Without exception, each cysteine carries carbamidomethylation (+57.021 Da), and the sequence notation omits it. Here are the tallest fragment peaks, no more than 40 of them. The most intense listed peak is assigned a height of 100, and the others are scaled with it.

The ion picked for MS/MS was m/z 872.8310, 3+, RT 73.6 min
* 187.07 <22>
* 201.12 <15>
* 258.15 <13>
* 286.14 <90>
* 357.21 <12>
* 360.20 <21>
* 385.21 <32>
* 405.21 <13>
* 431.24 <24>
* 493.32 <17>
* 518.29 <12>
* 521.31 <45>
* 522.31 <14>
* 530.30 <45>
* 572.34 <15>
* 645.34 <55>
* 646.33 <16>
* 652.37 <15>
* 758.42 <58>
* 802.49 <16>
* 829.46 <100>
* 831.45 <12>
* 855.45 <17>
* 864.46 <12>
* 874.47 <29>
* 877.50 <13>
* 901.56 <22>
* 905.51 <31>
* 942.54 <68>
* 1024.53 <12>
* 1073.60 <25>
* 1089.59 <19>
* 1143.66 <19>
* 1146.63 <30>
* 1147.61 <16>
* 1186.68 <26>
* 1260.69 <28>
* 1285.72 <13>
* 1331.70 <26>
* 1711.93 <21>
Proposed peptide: GEVVPLGPGVPALVANGFLALDVAANR
Certainty: high
Elemental formula: C119H194N32O34
Monoisotopic mass: 2615.4435 Da
Mass error: +10.6 ppm
Matched intensity: 70%
Bonds covered: 18 of 26
From protein: Uncharacterized protein KIAA2013 (KIAA2013, Q8IYS2)
Residues: 80-106
Organism: Homo sapiens
Neutral mass: 2615.471 Da
Residues whose order the peaks leave open: G1-E2, P5-G7, P8-V10, P11-A12, A25-R27
Fragment ions:
y8 829.46
b3 286.14
y9 942.54
y7 758.42
y6 645.34
y5 530.30
b4 385.21
b10 905.51
y11 1146.63
y12 1260.69
y13 1331.70
b13 1186.68
b12 1073.60
y4 431.24
b2 187.07
y17 1711.93
y3 360.20
y10 1089.59
b7 652.37
a3 258.15
a4 357.21

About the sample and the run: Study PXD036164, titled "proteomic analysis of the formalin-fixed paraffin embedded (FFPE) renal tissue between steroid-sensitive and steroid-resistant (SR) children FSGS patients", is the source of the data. Sample species: Homo sapiens. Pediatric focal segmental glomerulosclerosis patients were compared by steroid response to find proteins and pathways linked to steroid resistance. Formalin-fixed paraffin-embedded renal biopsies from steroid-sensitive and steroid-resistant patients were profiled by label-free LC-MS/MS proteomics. Sample details: material: kidney biopsy, formalin-fixed paraffin-embedded; clinical group: focal segmental glomerulosclerosis (children). Proteolysis: trypsin. Data were collected with HCD fragmentation on Q Exactive HF.